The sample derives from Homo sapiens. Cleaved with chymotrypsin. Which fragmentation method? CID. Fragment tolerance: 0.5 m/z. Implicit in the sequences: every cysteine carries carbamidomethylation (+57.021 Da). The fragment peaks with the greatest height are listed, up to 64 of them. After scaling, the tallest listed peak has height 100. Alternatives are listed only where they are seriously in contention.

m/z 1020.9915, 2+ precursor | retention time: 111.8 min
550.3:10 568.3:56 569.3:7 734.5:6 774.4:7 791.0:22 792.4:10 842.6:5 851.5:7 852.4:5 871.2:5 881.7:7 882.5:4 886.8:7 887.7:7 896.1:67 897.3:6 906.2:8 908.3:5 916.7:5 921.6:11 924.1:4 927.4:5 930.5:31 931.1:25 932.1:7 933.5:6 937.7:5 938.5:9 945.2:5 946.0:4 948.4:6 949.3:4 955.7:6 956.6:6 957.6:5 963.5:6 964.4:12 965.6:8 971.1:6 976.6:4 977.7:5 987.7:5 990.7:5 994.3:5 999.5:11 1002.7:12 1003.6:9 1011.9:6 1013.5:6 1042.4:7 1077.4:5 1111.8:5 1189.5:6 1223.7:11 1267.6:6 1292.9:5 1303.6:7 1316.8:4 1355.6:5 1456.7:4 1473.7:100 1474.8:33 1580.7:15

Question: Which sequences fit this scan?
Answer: SYPLPKGPSDFNGLPMGTY
Reliability: 99%

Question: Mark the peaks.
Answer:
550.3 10 y5-H2O
568.3 56 y5
569.3 7 y5 isotope
734.5 6 unknown
774.4 7 unknown
791.0 22 y15++
792.4 10 unknown
842.6 5 unknown
851.5 7 unknown
852.4 5 y8
871.2 5 unknown
881.7 7 unknown
882.5 4 unknown
886.8 7 unknown
887.7 7 unknown
896.1 67 y17++
897.3 6 unknown
906.2 8 unknown
908.3 5 unknown
916.7 5 unknown
921.6 11 b18-H2O++
924.1 4 unknown
927.4 5 b9
930.5 31 b18++
931.1 25 unknown
932.1 7 unknown
933.5 6 unknown
937.7 5 unknown
938.5 9 unknown
945.2 5 unknown
946.0 4 unknown
948.4 6 unknown
949.3 4 unknown
955.7 6 unknown
956.6 6 unknown
957.6 5 unknown
963.5 6 unknown
964.4 12 unknown
965.6 8 unknown
971.1 6 unknown
976.6 4 unknown
977.7 5 unknown
987.7 5 unknown
990.7 5 unknown
994.3 5 unknown
999.5 11 y9
1002.7 12 unknown
1003.6 9 unknown
1011.9 6 unknown
1013.5 6 unknown
1042.4 7 unknown
1077.4 5 unknown
1111.8 5 unknown
1189.5 6 b11
1223.7 11 unknown
1267.6 6 unknown
1292.9 5 unknown
1303.6 7 b12
1316.8 4 unknown
1355.6 5 y13
1456.7 4 b14-NH3
1473.7 100 b14
1474.8 33 b14 isotope
1580.7 15 y15

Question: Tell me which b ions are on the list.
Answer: b9, b11, b12, b14 and b18.

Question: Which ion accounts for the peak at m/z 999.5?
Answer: The identity of the m/z 999.5 peak is y9: the last 9 residues (FNGLPMGTY), charge 1+.